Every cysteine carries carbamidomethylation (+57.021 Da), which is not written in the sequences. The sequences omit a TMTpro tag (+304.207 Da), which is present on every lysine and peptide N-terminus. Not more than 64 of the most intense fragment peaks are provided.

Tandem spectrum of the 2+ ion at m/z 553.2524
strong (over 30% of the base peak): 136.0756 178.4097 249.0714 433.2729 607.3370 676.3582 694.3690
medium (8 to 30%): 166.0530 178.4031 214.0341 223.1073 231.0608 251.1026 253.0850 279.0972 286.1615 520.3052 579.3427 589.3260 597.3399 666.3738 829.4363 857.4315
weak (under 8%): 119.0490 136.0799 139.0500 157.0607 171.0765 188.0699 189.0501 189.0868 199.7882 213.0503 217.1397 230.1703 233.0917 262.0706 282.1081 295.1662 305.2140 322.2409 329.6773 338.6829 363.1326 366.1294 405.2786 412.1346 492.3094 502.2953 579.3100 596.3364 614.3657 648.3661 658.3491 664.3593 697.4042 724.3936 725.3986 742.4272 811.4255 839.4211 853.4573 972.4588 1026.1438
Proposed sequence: QSSSYDD (99%)
Mods: only the fixed ones; Formula: C39[13C]7H69N9[15N]2O20; Monoisotopic mass: 1104.4896 Da; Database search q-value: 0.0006; Observed mass: 1104.490 Da
Ions assigned:
y(2)	249.0714
y(3)	412.1346
b(1)	433.2729
b(2)	520.3052
b(3)	607.3370
b(4)	694.3690
b(5)	857.4315
b(6)	972.4588
y(2)-H2O	231.0608
b(2)-H2O	502.2953
b(3)-H2O	589.3260
b(4)-H2O	676.3582
b(5)-H2O	839.4211
a(1)	405.2786
a(2)	492.3094
a(3)	579.3427
a(4)	666.3738
a(5)	829.4363
int SY-CO	223.1073
int SY-H2O	233.0917
int SY	251.1026
int YD	279.0972
int SYD	366.1294
imm Y	136.0756
cleaved tag	305.2140

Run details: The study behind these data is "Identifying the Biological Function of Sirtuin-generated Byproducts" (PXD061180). Origin (species): Homo sapiens. Experimental condition: strain: HCT116; material: cell lysate; extract: soluble fraction after 48-58 °C heat gradient; multiplexed treatments: water control, O-acetyl-ADP-ribose, ADP-ribose, nicotinamide, NAD, AMP (1 mM each). Digestion was done with trypsin. Mass spectrometer Orbitrap Fusion Lumos, fragmentation HCD.